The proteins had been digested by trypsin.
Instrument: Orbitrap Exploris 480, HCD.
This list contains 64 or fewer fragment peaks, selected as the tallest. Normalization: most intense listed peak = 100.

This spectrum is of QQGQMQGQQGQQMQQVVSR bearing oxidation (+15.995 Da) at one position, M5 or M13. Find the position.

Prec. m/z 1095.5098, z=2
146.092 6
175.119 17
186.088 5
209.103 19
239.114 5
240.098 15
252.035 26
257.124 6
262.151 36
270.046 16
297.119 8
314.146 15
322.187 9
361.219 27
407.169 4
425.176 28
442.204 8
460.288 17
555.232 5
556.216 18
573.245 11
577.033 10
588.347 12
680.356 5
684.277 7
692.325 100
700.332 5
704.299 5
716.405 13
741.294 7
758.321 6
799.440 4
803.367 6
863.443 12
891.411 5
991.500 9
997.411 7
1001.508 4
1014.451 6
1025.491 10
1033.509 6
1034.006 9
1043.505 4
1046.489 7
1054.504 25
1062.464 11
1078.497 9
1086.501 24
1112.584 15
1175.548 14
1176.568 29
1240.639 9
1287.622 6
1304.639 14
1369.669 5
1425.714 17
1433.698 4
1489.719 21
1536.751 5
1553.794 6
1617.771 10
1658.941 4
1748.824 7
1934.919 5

Agreement with y10+ at 1176.568, y11+ at 1304.639 and y13+ at 1489.719 is found for M13 but not for M5. The site is M13: QQGQMQGQQGQQM(+15.99)QQVVSR.

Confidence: 99%
Peaks accounted for: 175.119 (y1+) | 262.151 (y2+) | 361.219 (y3+) | 460.288 (y4+) | 588.347 (y5+) | 716.405 (y6+) | 863.443 (y7+) | 991.500 (y8+) | 1176.568 (y10+) | 1304.639 (y11+) | 1489.719 (y13+) | 1617.771 (y14+) | 1748.824 (y15+) | 257.124 (b2+) | 314.146 (b3+) | 442.204 (b4+) | 573.245 (b5+) | 758.321 (b7+) | 1014.451 (b9+) | 799.440 (y7-CH4SO+) | 1112.584 (y10-CH4SO+) | 1240.639 (y11-CH4SO+) | 1425.714 (y13-CH4SO+) | 239.114 (b2-H2O+) | 240.098 (b2-NH3+) | 297.119 (b3-NH3+) | 425.176 (b4-NH3+) | 555.232 (b5-H2O+) | 556.216 (b5-NH3+) | 684.277 (b6-NH3+) | 741.294 (b7-NH3+) | 997.411 (b9-NH3+) | 1086.501 (precursor-H2O++) | 186.088 (internal-QG)